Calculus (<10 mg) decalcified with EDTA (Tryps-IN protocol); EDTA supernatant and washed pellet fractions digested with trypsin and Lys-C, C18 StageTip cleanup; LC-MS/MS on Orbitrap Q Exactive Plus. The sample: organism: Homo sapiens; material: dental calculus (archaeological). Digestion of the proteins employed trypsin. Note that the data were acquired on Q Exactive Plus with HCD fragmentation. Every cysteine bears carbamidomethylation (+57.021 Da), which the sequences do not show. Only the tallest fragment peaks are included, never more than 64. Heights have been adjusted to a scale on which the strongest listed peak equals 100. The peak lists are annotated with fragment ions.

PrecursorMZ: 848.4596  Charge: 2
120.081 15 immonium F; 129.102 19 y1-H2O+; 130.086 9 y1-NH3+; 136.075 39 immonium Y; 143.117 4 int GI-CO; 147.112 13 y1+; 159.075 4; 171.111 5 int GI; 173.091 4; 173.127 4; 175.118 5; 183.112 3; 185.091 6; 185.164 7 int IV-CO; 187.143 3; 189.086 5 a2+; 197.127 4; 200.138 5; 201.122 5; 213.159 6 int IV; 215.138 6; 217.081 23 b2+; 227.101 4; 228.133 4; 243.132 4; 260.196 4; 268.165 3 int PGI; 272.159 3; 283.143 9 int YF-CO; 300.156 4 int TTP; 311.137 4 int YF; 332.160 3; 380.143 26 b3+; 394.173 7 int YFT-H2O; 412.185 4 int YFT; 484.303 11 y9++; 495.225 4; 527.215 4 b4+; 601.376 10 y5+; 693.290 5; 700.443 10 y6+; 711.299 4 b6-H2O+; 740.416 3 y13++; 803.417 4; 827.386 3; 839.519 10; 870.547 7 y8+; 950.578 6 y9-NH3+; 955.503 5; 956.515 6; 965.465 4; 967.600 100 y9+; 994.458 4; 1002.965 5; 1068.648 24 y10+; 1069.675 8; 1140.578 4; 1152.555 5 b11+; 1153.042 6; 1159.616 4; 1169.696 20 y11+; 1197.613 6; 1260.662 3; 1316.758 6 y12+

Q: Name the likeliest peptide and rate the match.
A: SEYFTTPGIVGRLQK
Probability: 99%
Close rivals: none in contention

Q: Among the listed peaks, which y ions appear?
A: y1, y5, y6, y8, y9, y10, y11, y12 and y13.